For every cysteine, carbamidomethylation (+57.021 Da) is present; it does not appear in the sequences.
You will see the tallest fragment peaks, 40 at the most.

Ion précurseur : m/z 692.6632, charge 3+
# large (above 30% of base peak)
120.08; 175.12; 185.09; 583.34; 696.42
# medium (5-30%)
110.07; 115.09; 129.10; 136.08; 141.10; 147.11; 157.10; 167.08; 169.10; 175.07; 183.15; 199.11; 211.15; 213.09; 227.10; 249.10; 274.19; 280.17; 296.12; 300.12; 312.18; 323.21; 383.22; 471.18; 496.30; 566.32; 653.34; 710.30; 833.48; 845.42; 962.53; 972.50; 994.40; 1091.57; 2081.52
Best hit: DSPSPEEDKEEHISLAHR, probability 0.98
Formula: C86H134N26O34
Bonds covered: 11 of 17
Source protein: SH3 domain-containing kinase-binding protein 1 (SH3KBP1, Q96B97)
Protein's organism: Homo sapiens
Stretches of unproven order: D1-P3, P5-K9
Assigned peaks:
y1	175.12
y2	312.18
y3	383.22
y4	496.30
y5	583.34
y6	696.42
y7	833.48
y8	962.53
y9	1091.57
y14++	845.42
b3	300.12
y5-NH3	566.32
a2	175.07
int. SP-CO	157.10
int. SP-H2O	167.08
int. SP	185.09
int. PE-CO	199.11
int. PE	227.10
int. PEED	471.18
imm(H)	110.07

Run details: This sample is of Homo sapiens origin. Fragmented by HCD.